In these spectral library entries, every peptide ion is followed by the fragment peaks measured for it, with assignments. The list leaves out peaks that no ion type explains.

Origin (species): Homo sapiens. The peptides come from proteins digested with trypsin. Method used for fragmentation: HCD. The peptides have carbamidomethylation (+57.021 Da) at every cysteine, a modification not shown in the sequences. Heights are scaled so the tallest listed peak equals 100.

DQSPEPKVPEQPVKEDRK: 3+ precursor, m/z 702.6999
> 244.0920	100 "b2"
> 775.4349	76 "y13++"
> 888.4844	50 "y15++"
> 871.4961	50 "y7"
> 129.1021	45 "y1-H2O"
> 1225.6488	42 "y10"
> 216.0973	39 "a2"
> 331.1242	35 "b3"
> 436.2524	35 "y7++"
> 491.2762	33 "y8-H2O++"
> 931.9985	31 "y16++"
> 592.6580	30 "y15+++"
> 981.5453	29 "y8-H2O"
> 613.3294	26 "y10++"
> 621.6697	26 "y16+++"
> 227.0658	22 "b2-NH3"
> 675.3782	21 "y5"
> 551.3173	20 "internal PEPKV"
> 325.2226	18 "internal PKV"
> 696.6939	17 "precursor-H2O+++"
> 547.2828	15 "y4"
> 313.1143	15 "b3-H2O"
> 303.2129	13 "y2"
> 1107.5287	13 "b10"
> 226.0817	13 "b2-H2O"
> 881.4370	12 "b8"
> 101.0713	12 "immonium Q"
> 774.4419	11 "y6"
> 418.2396	10 "y3"
> 1235.5873	10 "b11"
> 662.8669	10 "y11++"
> 314.0981	9 "b3-NH3"
P(correct): 99%